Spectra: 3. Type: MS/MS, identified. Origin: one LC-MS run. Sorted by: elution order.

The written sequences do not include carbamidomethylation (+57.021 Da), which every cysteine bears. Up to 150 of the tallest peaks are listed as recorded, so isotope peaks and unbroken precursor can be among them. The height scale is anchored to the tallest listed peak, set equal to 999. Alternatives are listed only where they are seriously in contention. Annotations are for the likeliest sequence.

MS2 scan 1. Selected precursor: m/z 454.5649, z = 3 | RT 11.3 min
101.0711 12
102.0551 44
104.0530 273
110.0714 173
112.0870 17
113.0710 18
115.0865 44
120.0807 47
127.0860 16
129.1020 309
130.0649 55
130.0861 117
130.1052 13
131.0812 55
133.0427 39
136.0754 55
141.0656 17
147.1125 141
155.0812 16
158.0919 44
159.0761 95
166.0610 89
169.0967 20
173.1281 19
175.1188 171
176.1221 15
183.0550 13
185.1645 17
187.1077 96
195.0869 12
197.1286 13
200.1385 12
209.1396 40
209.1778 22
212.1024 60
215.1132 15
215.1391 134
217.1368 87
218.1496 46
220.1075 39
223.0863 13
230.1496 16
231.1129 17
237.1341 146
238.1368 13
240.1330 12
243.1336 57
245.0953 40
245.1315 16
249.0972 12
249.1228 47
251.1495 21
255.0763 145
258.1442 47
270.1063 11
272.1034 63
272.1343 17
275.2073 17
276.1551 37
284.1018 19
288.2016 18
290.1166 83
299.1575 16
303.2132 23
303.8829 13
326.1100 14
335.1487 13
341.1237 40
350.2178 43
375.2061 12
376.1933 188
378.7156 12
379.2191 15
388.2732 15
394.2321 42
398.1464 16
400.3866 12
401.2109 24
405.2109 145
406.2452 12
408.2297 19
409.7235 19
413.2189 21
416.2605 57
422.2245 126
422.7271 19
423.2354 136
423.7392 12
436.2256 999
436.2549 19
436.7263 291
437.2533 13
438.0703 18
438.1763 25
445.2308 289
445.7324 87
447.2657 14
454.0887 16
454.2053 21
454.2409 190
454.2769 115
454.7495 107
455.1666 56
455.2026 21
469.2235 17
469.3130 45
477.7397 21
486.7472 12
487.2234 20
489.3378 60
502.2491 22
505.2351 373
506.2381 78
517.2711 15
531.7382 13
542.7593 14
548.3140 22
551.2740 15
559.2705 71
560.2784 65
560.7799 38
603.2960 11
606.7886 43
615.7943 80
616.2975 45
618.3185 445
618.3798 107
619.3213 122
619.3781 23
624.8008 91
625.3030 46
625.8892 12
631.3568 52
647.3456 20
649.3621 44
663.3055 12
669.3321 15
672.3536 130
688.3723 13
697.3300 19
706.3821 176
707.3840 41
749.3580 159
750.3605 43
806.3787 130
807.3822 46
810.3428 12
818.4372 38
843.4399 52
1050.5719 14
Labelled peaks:
102.0551: imm. E
110.0714: imm. H
112.0870: imm. R-NH3
120.0807: imm. F
158.0919: y1-NH3
175.1188: y1
176.1221: y1 13C
215.1391: a2
243.1336: b2
303.2132: y2
413.2189: y8-H2O++
422.2245: y8++
422.7271: y8++ 13C
447.2657: y4
477.7397: y9-H2O++
486.7472: y9++
548.3140: y5
551.2740: y10-H2O++
615.7943: y11-H2O++
616.2975: y11-H2O++ 13C
624.8008: y11++
625.3030: y11++ 13C
631.3568: y6-H2O
649.3621: y6
688.3723: y7-H2O
706.3821: y7
707.3840: y7 13C
843.4399: y8
Call: IEFEHGTTSGKR 99%
Mods: none; Molecular formula: C58H92N18O20; Bond coverage: 10 of 11

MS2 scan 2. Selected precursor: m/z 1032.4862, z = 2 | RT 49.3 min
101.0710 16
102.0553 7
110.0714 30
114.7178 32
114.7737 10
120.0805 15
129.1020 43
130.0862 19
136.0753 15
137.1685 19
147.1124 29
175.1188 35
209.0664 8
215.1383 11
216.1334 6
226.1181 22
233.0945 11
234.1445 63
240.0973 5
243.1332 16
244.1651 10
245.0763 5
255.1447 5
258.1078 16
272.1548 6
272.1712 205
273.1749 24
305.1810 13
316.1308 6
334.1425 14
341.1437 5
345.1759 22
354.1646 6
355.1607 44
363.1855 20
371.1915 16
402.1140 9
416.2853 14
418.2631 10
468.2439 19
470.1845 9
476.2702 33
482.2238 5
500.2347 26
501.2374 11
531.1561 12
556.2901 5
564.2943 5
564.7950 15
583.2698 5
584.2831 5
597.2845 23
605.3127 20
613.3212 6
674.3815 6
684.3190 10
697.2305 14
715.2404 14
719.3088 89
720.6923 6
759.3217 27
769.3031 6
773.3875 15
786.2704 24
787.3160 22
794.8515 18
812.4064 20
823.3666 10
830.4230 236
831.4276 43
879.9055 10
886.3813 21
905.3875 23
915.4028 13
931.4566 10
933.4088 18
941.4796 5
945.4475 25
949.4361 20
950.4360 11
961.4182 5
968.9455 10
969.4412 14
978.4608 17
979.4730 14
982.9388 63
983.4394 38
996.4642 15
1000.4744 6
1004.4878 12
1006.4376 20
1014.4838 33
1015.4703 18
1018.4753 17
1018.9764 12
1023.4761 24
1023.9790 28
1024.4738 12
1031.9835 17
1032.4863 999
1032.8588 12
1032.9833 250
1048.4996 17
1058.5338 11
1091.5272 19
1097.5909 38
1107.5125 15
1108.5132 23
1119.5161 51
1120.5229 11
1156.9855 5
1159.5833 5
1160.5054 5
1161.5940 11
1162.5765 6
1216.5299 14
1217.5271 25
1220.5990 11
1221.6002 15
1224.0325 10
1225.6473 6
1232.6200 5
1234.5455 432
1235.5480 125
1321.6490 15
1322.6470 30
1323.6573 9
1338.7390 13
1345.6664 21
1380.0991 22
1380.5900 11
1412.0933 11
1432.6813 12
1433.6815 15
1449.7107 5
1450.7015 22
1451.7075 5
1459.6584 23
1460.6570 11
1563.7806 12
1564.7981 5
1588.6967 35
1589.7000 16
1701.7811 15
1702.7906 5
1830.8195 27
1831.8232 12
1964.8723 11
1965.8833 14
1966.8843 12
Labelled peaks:
101.0710: imm. Q
102.0553: imm. E
129.1020: y1-H2O
130.0862: y1-NH3
147.1124: y1
215.1383: internal-TL
216.1334: y2-H2O
226.1181: internal-PQ
234.1445: y2
240.0973: internal-QE-H2O
243.1332: internal-EL
258.1078: internal-QE
341.1437: internal-DPQ
345.1759: y3-H2O
355.1607: internal-PQE
363.1855: y3
371.1915: internal-QEL
468.2439: internal-PQEL
470.1845: internal-DPQE
476.2702: y4
500.2347: internal-QELE
501.2374: internal-QELE 13C
597.2845: internal-PQELE
605.3127: y5
684.3190: internal-PQELES
719.3088: b6
794.8515: b13++
812.4064: y7-H2O
830.4230: y7
831.4276: y7 13C
905.3875: b7
945.4475: y8
1006.4376: b8
1023.4761: precursor-H2O++
1023.9790: precursor-H2O++ 13C
1024.4738: precursor-H2O++ 13C2
1032.4863: precursor++
1032.9833: precursor++ 13C
1058.5338: y9
1091.5272: a9
1119.5161: b9
1120.5229: b9 13C
1159.5833: y10
1216.5299: b10-H2O
1217.5271: b10-NH3
1234.5455: b10
1235.5480: b10 13C
1345.6664: y11
1459.6584: b12
1460.6570: b12 13C
1588.6967: b13
1589.7000: b13 13C
1701.7811: b14
1702.7906: b14 13C
1830.8195: b15
1831.8232: b15 13C
Call: RWSSSDWTLDPQELESK 99%
Mods: none; Molecular formula: C90H134N24O32; Bond coverage: 10 of 16

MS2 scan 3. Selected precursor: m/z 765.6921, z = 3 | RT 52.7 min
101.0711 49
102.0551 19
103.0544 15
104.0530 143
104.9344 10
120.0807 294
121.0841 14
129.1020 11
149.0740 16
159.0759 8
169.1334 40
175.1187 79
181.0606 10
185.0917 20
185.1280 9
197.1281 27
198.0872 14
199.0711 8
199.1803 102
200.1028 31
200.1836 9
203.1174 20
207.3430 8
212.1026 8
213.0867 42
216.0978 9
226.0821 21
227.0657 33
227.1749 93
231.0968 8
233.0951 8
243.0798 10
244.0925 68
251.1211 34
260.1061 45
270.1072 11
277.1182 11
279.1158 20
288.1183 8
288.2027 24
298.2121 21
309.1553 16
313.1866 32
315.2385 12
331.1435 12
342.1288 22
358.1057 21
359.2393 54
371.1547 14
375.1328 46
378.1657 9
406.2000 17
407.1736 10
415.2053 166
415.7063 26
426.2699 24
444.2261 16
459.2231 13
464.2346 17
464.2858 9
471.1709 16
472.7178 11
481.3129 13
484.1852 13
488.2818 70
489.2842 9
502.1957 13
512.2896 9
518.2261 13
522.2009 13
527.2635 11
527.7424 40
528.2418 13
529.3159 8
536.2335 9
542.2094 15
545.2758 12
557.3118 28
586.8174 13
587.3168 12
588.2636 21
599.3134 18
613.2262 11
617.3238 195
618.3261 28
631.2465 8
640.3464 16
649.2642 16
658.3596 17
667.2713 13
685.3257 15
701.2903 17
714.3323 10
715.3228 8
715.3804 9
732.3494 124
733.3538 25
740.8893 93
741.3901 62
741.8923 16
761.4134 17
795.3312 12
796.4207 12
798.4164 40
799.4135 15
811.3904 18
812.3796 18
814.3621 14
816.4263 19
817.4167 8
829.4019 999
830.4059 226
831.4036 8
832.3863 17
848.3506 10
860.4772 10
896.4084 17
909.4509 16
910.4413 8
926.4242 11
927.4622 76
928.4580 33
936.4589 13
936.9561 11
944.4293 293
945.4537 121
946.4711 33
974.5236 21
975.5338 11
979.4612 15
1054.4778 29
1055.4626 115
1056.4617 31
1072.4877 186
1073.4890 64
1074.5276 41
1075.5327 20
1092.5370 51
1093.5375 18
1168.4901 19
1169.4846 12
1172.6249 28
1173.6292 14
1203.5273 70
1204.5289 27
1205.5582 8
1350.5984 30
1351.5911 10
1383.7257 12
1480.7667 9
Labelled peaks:
101.0711: imm. Q
102.0551: imm. E
104.0530: imm. M
120.0807: imm. F
121.0841: imm. F 13C
159.0759: internal-TG
175.1187: y1
185.0917: internal-DP-CO
185.1280: internal-LA
199.1803: a2
200.1028: internal-AQ
200.1836: a2 13C
213.0867: internal-DP
216.0978: internal-QD-CO
227.1749: b2
231.0968: internal-TE
233.0951: internal-MT
244.0925: internal-QD
251.1211: internal-FM-CO
260.1061: internal-QM
270.1072: internal-GTE-H2O
277.1182: internal-EF
279.1158: internal-FM
288.1183: internal-GTE
288.2027: y2
298.2121: b3
313.1866: internal-LAQ
331.1435: internal-AQM
342.1288: internal-PDE
359.2393: y3
375.1328: internal-MQD
378.1657: internal-TEF
406.2000: y7-H2O++
407.1736: internal-FMQ
415.2053: y7++
415.7063: y7++ 13C
426.2699: b4
444.2261: internal-LAQM
471.1709: internal-PDEE
472.7178: y8++
488.2818: y4
489.2842: y4 13C
522.2009: internal-FMQD
527.7424: y9-H2O++
528.2418: y9-H2O++ 13C
529.3159: a5
542.2094: internal-PDEEA
557.3118: b5
599.3134: y5-H2O
617.3238: y5
618.3261: y5 13C
640.3464: b6-H2O
658.3596: b6
715.3228: y6-NH3
715.3804: b7
732.3494: y6
733.3538: y6 13C
798.4164: b8-H2O
799.4135: b8-H2O 13C
811.3904: y7-H2O
812.3796: y7-NH3
816.4263: b8
829.4019: y7
830.4059: y7 13C
831.4036: y7 13C2
926.4242: y8-H2O
927.4622: b9-H2O
928.4580: b9-H2O 13C
944.4293: y8
1054.4778: y9-H2O
1055.4626: y9-NH3
1056.4617: y9-NH3 13C
1072.4877: y9
1073.4890: y9 13C
1074.5276: b10-H2O
1075.5327: b10-H2O 13C
1092.5370: b10
1093.5375: b10 13C
1203.5273: y10
1204.5289: y10 13C
1205.5582: b11-H2O
1350.5984: y11
1351.5911: y11 13C
Call: ILAQMTGTEFMQDPDEEALR 99%
Mods: none; Molecular formula: C97H155N25O35S2; Bond coverage: 18 of 19

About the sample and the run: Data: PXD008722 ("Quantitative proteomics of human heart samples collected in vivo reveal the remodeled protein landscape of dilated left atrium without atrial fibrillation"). The sample under study is from Homo sapiens. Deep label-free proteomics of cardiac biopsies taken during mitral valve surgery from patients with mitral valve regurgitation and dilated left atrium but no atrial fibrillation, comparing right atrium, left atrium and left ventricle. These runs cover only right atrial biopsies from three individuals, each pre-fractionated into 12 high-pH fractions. The enzyme used for digestion was trypsin. Instrument and fragmentation method: Q Exactive, HCD.